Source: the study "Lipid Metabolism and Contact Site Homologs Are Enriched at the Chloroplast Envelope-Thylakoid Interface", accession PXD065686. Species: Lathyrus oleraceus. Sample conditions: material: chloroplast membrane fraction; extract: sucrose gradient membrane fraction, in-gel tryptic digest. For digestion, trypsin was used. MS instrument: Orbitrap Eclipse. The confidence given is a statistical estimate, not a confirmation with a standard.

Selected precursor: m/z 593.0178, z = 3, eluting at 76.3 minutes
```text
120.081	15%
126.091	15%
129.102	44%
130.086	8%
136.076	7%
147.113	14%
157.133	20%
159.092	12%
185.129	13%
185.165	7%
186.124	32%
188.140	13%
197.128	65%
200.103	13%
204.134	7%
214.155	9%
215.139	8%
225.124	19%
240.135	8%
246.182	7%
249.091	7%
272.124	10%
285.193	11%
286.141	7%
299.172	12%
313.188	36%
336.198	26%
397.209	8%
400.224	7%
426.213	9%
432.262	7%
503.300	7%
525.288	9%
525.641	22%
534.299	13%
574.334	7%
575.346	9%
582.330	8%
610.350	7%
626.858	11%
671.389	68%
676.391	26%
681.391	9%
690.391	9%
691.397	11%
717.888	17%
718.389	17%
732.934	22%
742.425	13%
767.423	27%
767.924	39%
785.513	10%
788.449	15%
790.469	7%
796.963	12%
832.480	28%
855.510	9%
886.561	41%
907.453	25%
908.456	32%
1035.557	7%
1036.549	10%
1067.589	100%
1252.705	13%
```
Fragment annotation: [(147.11, "y1"), (246.18, "y2"), (432.26, "y3"), (503.30, "y4"), (574.33, "y5"), (671.39, "y6"), (336.20, "y6 2+"), (742.43, "y7"), (855.51, "y8"), (1067.59, "y10"), (534.30, "y10 2+"), (1252.71, "y12"), (626.86, "y12 2+"), (676.39, "y13 2+"), (732.93, "y14 2+"), (796.96, "y15 2+"), (832.48, "y16 2+"), (185.13, "b2"), (313.19, "b3"), (129.10, "y1-H2O"), (130.09, "y1-NH3"), (788.45, "y15-NH3 2+"), (157.13, "a2"), (285.19, "a3"), (186.12, "int. GK"), (200.10, "int. AQ"), (240.14, "int. APA"), (397.21, "int. PDLA"), (426.21, "int. PAAW"), (159.09, "immonium W")]
Interpretation: IAQIVGKPDLAPAAWVK
Conf.: 99%
Close rivals: none in contention
Molecular formula: C84H137N21O21
Monoisotopic mass: 1776.0298 Da
Error: +1.0 ppm
Matched intensity: 54%
Backbone bonds with an ion: 14 of 16
Source protein: Protein kinase domain-containing protein (KIW84_041996, A0A9D4XA35)
Location: 86-102
Measured neutral mass: 1776.032 Da
Stretches of unproven order: G6-K7, P8-D9